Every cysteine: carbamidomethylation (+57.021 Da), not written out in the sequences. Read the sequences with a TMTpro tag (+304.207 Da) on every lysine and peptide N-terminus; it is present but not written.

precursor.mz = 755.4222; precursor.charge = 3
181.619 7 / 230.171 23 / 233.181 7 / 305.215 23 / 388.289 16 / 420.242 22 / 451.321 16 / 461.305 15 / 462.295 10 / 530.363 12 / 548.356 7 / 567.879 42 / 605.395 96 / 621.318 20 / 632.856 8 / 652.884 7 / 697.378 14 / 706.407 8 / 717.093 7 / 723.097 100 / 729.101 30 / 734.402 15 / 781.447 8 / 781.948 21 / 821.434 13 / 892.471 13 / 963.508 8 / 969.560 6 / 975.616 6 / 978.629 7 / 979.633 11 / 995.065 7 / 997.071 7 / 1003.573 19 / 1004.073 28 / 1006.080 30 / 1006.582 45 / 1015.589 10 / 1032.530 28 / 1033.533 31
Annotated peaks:
305.215  whole tag
420.242  b1
451.321  y1
567.879  y5^2+
605.395  y3
621.318  b3
706.407  a4
734.402  b4
781.447  b10-H3PO4^2+
821.434  b5
892.471  b6
963.508  b7
1032.530  b8-H3PO4
1033.533  b8-H3PO4 iso1
Peptide call: DSNLSAAS(+79.97)PKPGK
Certainty: firm, 99%
Modified residues: phosphorylation on S8 | Elemental formula: C77[13C]21H166N19[15N]6O32P | Calculated mass: 2263.2395 Da | Precursor error: +2.3 ppm | Share of listed intensity explained: 43% | Bond coverage: 9 of 12 | Protein: Anillin (Anln, Q8K298) | Protein positions: 630-642 | Protein's organism: Mus musculus | Precursor neutral mass: 2263.245 Da

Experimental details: The specimen is from Mus musculus. Conditions of this sample: strain: C57BL/6J; material: substantia nigra; extract: phosphopeptide enrichment (Fe-NTA); method: TMTpro multiplex, Orbitrap LC-MS/MS; mixed conditions: alpha-synuclein monomer or preformed fibril injection, normoxia (21% oxygen) or hypoxia (11% oxygen). Protease used: trypsin. The technique used to fragment the peptides was HCD.